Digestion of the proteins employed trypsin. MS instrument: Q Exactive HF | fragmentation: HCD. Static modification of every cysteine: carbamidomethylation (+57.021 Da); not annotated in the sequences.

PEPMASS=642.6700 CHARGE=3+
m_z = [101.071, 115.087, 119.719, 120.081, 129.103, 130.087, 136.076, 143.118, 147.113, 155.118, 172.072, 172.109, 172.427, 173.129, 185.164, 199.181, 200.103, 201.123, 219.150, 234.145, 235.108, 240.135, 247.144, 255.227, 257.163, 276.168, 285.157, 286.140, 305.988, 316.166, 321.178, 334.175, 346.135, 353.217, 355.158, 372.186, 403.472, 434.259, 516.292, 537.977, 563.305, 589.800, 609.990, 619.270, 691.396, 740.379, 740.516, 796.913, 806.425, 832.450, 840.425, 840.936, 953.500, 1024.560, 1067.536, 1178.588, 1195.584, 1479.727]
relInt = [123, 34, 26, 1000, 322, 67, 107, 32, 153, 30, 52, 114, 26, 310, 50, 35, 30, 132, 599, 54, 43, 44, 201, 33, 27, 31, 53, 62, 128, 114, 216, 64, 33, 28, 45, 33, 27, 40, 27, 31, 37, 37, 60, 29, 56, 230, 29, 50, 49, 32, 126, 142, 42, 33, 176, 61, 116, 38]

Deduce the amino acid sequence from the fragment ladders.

The uncharged mass of the precursor at m/z 642.6700 (3+) is 1924.988 Da.

y ladder as read from the C-terminus, with water plus a proton (19.018) as the base:
y1 147.113: +128.095 = K
y2 234.145: +87.032 = S
y3 321.178: +87.033 = S
y4 434.259: +113.081 = L/I
y5 563.305: +129.046 = E
y6 691.396: +128.091 = K
y7 806.425: +115.029 = D
y8 953.500: +147.075 = F
y9 1067.536: +114.036 = N
y10 1195.584: +128.048 = Q
y 1479.727: +284.143 = tentatively F + H, or Q + R, order unknown
From the final y ion to the full peptide (MH+): 446.27 = a gap of unknown composition

The b series is read from the N-terminus and starts from a proton (1.007):
b2 247.144: +246.137 = tentatively F + V, order unknown
b3 334.175: +87.031 = S

Across the two ladders, b 334.175 to the complement of y 1479.727: 113.10 = L/I

So far the sequence reads {246.137}SL{284.143}QNFDKELSSK, with masses in place of the unread parts. L stands for leucine or isoleucine, which have the same mass.

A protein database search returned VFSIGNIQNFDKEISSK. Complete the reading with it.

246.137: VF, 246.137 by calculation
284.143: GNI, 284.148 by calculation
Whole peptide: calculated 1924.989 Da, measured 1924.988.

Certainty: 0.99
Identified fragments:
101.07	immonium Q
120.08	immonium F
129.10	y1-18
130.09	y1-17
147.11	y1
172.07	GN internal
173.13	SI-28 internal
201.12	SI internal
219.15	a2
234.15	y2
235.11	FS internal
247.14	b2
285.16	IGN internal
316.17	b3-18
321.18	y3
334.18	b3
372.19	SIGN internal
434.26	y4
563.31	y5
589.80	y10-17(2+)
691.40	y6
740.38	y13(2+)
796.91	y14(2+)
806.43	y7
840.43	y15(2+)
953.50	y8
1067.54	y9
1178.59	y10-17
1195.58	y10
1479.73	y13